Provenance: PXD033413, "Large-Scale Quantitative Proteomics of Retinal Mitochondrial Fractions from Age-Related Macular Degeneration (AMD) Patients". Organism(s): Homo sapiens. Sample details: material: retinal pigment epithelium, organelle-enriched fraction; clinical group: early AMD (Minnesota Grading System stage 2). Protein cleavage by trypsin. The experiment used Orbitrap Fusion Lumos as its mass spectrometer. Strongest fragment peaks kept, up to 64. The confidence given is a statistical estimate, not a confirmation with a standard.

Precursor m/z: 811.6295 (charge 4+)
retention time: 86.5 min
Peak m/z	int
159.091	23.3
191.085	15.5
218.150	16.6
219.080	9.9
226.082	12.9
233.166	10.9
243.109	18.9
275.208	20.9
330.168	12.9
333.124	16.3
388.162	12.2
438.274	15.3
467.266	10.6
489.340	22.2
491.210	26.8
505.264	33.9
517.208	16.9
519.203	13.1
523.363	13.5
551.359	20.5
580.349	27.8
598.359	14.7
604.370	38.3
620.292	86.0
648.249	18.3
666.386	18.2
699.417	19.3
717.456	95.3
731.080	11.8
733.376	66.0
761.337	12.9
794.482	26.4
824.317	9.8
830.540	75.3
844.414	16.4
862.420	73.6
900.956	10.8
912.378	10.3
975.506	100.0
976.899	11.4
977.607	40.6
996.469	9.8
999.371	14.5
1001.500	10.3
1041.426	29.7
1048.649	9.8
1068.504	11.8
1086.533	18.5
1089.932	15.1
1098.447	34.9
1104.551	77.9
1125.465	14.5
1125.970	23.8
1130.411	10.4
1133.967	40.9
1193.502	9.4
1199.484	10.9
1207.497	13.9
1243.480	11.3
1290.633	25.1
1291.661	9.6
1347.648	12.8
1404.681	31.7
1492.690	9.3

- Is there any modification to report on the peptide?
  Yes, this peptide has carbamidomethylation on C3.

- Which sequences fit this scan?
  NQC(cam)TDHGADMISIHNEEENAFILDTLKK
ID confidence: high, 99%
Lower-ranked matches: none close

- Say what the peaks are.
  b2-17	226.082
b2	243.109
y2	275.208
internal-LDT	330.168
y4	489.340
y5	604.370
y6	717.456
y7	830.540
y15^2	900.956
b16^2	912.378
b17^2	976.899
y8	977.607
b9	999.371
b18^2	1041.426
y9	1048.649
b19-17^2	1089.932
b19^2	1098.447
b20-17^2	1125.465
b20-17^2+i	1125.970
b10	1130.411
b20^2	1133.967
b21^2	1207.497
b11	1243.480
y26-17^2	1492.690

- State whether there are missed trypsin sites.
  Cleavage did not occur after K27; the total is 1.